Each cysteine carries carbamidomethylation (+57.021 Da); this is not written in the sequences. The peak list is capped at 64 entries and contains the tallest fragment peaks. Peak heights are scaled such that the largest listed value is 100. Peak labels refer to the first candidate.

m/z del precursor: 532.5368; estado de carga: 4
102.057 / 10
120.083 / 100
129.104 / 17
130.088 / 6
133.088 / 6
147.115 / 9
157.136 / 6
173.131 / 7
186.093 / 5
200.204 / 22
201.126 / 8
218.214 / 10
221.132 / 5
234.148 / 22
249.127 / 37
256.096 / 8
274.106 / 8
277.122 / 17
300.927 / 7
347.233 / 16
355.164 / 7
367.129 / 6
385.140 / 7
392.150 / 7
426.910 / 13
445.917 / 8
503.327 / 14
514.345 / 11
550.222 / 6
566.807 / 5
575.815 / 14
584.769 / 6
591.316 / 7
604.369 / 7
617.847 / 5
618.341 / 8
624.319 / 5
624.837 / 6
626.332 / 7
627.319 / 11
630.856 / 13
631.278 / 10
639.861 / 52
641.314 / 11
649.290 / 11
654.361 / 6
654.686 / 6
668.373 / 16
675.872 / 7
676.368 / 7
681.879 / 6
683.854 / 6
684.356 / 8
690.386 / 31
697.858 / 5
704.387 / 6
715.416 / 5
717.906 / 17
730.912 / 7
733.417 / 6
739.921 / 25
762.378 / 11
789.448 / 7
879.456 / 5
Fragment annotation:
102.057 immonium E
120.083 immonium F
129.104 y1-H2O+
130.088 y1-NH3+
147.115 y1+
173.131 TV-CO internal
201.126 TV internal
234.148 y2+
249.127 a2+
256.096 DGT-H2O internal
274.106 DGT internal
277.122 b2+
347.233 y3+
392.150 b3+
503.327 y5+
550.222 b5+
604.369 y6+
630.856 y12-H2O++
631.278 b6-H2O+
639.861 y12++
649.290 b6+
681.879 y13-NH3++
690.386 y13++
730.912 y14-H2O++
739.921 y14++
789.448 y15++
What it could be:
1. FEDGTVVTPALLIETGVISK and a calcium ion in place of two protons (+37.947 Da), position not fixed by the fragments (highly likely)
Protein match: Large ribosomal subunit protein uL15 (rplO, A0A1D2LJQ8)
Residues: 85-104
Taxon: Brochothrix thermosphacta
Measured neutral mass: 2126.118 Da

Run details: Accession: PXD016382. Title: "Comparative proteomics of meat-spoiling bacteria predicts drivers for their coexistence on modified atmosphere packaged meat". Sample details: material: bacterial cells; medium: meat simulation medium; time: exponential growth phase. Protein cleavage by trypsin. MS/MS on Q Exactive HF-X, fragmentation by HCD.